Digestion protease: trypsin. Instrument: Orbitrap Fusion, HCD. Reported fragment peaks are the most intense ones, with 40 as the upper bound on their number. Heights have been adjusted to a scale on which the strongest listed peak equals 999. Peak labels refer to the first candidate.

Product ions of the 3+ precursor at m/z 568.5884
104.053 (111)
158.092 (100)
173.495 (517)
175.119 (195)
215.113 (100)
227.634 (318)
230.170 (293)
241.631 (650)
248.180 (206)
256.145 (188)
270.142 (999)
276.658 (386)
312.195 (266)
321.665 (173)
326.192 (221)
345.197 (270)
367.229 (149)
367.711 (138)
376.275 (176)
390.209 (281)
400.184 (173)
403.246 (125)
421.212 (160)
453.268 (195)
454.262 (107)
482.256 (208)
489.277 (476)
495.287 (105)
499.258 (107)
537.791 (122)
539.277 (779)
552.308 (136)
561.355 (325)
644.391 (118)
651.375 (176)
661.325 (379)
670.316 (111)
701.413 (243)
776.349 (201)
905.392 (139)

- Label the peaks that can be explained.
  175.12 is y1, 390.21 is y4, 489.28 is y5, 661.33 is y7, 776.35 is y8, 905.39 is y9, 345.20 is b1, 482.26 is b2, 241.63 is b2^2, 539.28 is b3, 270.14 is b3^2, 670.32 is b4, 400.18 is b5^2, 158.09 is y1-NH3, 215.11 is y2-NH3, 454.26 is a2, 104.05 is immonium M, 230.17 is cleaved tag

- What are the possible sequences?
  1. [TMT6plex]-DHGMEEDGDVSAGR (confidence 0.99)

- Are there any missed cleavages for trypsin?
  It has none.

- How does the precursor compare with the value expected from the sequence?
  The error is +0.8 ppm relative to the theoretical m/z of 568.5879.

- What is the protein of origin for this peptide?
  Histidine rich calcium binding protein (HRC, A0A8D0TWF8), residues 210 to 223; number of other genes with the same peptide: 1.